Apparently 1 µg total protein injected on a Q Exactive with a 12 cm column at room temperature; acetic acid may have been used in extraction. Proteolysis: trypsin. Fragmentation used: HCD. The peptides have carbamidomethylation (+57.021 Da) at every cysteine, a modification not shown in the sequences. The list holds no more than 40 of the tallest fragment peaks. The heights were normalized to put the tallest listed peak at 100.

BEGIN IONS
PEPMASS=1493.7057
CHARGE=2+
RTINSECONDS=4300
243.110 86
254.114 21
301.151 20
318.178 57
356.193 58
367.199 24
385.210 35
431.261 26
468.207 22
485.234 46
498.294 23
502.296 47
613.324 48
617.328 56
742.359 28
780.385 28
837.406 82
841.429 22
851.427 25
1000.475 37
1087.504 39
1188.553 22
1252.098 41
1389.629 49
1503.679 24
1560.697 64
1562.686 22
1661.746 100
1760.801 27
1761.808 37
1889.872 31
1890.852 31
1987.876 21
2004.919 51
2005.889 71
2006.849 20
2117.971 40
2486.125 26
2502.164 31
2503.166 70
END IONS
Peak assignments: 318.178 = y3, 431.261 = y4, 502.296 = y5, 617.328 = y6, 780.385 = y7, 837.406 = y8, 1000.475 = y9, 1087.504 = y10, 1188.553 = y11, 1389.629 = y13, 1503.679 = y14, 1560.697 = y15, 1661.746 = y16, 1760.801 = y17, 1889.872 = y18, 2117.971 = y20, 2502.164 = y24, 243.110 = b3, 356.193 = b4, 485.234 = b5, 301.151 = y3-NH3, 1987.876 = y19-NH3, 468.207 = b5-NH3, 851.427 = b9-H2O, 385.210 = PSSI internal, 498.294 = PSSII internal, 1761.808 = y17 M+1, 2503.166 = y24 M+1
Best match: NAGLEPSSIIDEVTGNSNTSYGYDALNGK
Est. probability: 99%
Modified residues: none
Chemical formula: C126H196N34O50
Theoretical neutral mass: 2985.3840 Da
Explained intensity: 75%
Bond coverage: 19 of 28
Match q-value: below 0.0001
Order not fixed by the main ion series: N1-G3, P6-I9, I10-D11, S17-N18, N27-K29